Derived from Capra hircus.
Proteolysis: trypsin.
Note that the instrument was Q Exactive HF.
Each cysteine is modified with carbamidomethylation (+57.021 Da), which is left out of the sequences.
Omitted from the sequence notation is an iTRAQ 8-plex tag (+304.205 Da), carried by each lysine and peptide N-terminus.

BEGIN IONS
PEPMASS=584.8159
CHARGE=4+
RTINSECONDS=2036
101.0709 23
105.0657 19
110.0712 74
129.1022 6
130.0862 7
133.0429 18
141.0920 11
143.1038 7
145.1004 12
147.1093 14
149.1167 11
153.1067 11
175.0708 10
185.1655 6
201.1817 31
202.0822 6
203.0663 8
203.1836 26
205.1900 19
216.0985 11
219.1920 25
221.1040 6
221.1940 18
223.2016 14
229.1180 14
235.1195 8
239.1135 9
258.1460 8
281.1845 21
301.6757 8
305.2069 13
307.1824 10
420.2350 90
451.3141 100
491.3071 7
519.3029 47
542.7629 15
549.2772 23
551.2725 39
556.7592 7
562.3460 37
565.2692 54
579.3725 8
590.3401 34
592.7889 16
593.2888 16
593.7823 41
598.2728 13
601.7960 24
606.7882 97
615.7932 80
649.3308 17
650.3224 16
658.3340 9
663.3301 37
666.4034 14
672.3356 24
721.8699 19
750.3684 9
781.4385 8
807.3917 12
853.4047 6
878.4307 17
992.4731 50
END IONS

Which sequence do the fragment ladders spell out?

Since the precursor at m/z 584.8159 has charge 4+, its neutral mass is 2335.234 Da.

y series | from C-terminus | start H2O + H+ (19.018):
y1 451.3141: +432.2963 = K(+304.21)
y2 579.3725: +128.0584 = Q
y3 666.4034: +87.0309 = S
y4 781.4385: +115.0351 = D
Interval from the last y ion to the full peptide (MH+): 1554.80 = residues left unassigned

For the b series, read from the N-terminus and start from a proton (1.007):
b1 420.2350: +419.2277 = D with the terminal +304.21
b2 519.3029: +99.0679 = V
b3 590.3401: +71.0372 = A
b4 750.3684: +160.0283 = C(+57.02)
b5 807.3917: +57.0233 = G
b6 878.4307: +71.0390 = A
b7 992.4731: +114.0424 = N

Joining the ladders at b 992.4731 and y 781.4385: 563.34 = possibly K(+304.21) + M

Reading, N- to C-terminus: DVACGAN<563.34>DSQK (unresolved stretches are given as masses).

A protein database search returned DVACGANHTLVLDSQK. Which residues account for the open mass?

HTLVL accounts for the 563.34 gap (calc. 563.343).
Peptide mass: 2335.242 Da (calculated).

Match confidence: 99%
Peak assignments:
101.0709  Imm-Q
110.0712  Imm-H
133.0429  Imm-C(cam)
175.0708  DS-CO internal
203.0663  DS internal
216.0985  SQ internal
221.1040  HT-H2O internal
229.1180  LD internal
239.1135  HT internal
420.2350  b1
451.3141  y1
491.3071  a2
519.3029  b2
556.7592  b8-NH3^2
562.3460  a3
565.2692  b8^2
579.3725  y2
590.3401  b3
606.7882  b9-H2O^2
615.7932  b9^2
663.3301  b10-H2O^2
666.4034  y3
672.3356  b10^2
721.8699  b11^2
750.3684  b4
781.4385  y4
807.3917  b5
878.4307  b6
992.4731  b7